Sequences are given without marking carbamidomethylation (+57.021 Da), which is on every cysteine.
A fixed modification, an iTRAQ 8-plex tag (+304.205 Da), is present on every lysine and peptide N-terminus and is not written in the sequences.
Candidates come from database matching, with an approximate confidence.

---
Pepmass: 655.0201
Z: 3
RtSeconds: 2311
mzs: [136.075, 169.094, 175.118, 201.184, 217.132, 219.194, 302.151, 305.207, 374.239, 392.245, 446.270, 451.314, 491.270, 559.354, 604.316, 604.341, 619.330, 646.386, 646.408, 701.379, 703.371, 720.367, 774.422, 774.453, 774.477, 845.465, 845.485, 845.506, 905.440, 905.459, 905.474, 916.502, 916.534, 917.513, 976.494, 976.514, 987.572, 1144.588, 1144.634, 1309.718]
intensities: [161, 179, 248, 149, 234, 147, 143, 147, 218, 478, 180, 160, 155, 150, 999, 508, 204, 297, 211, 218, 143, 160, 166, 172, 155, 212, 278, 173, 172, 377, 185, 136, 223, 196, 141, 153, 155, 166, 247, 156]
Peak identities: y(1) 175.118, y(4) 446.270, y(5) 559.354, y(6) 646.386, y(7) 774.453, y(8) 845.485, y(9) 916.534, y(10) 987.572, b(1) 392.245, b(3) 604.316, b(4) 701.379, b(6) 905.474, b(7) 976.514, internal PFG 302.151
Matches: {"SPDPFGAAAAQSLSLAR": "99%"}
Formula: C79[13C]7H139N24[15N]O27 | Theoretical neutral mass: 1962.0477 Da | Mass error: -4.7 ppm | Taxon: Felis catus | Measured neutral mass: 1962.038 Da

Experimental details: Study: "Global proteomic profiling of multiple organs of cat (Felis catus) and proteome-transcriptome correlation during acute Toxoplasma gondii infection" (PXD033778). The sample comes from Felis catus. Tissue lysed in urea/thiourea, trypsin digestion, 8-plex iTRAQ labelling, SCX into 20 fractions, nanoLC on C18, TripleTOF 5600 data-dependent acquisition. The sample: time: 7 days post-infection. The proteins had been digested by trypsin. Spectra from TripleTOF 5600.